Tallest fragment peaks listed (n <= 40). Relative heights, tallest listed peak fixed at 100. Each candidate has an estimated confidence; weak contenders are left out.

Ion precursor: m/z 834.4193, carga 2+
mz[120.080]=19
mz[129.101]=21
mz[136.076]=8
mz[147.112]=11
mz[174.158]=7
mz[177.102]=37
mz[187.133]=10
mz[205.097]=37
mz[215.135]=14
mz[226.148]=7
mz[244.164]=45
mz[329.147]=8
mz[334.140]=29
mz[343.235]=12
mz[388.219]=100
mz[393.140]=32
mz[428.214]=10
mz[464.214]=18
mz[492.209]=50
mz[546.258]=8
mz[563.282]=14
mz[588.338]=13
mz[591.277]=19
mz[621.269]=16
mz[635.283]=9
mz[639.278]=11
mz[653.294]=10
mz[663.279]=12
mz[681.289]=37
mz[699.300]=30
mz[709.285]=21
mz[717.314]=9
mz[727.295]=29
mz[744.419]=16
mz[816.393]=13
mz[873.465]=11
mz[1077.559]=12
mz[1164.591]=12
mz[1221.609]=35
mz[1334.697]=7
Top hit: GFEIGSGFEGVSIPGSK, 99%
Chemical formula: C75H114N18O25
Precursor error: +2.3 ppm
Bonds covered: 10 of 16
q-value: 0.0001
Fragment ions:
mz[120.080]=19 imm F
mz[129.101]=21 y1-18
mz[136.076]=8 none
mz[147.112]=11 y1
mz[174.158]=7 none
mz[177.102]=37 a2
mz[187.133]=10 none
mz[205.097]=37 b2
mz[215.135]=14 none
mz[226.148]=7 none
mz[244.164]=45 none
mz[329.147]=8 none
mz[334.140]=29 b3
mz[343.235]=12 none
mz[388.219]=100 y4
mz[393.140]=32 none
mz[428.214]=10 none
mz[464.214]=18 none
mz[492.209]=50 none
mz[546.258]=8 none
mz[563.282]=14 a6
mz[588.338]=13 y6
mz[591.277]=19 b6
mz[621.269]=16 none
mz[635.283]=9 none
mz[639.278]=11 none
mz[653.294]=10 none
mz[663.279]=12 none
mz[681.289]=37 none
mz[699.300]=30 none
mz[709.285]=21 none
mz[717.314]=9 none
mz[727.295]=29 none
mz[744.419]=16 y8
mz[816.393]=13 none
mz[873.465]=11 y9
mz[1077.559]=12 y11
mz[1164.591]=12 y12
mz[1221.609]=35 y13
mz[1334.697]=7 y14

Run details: The protein sample was treated with trypsin for digestion.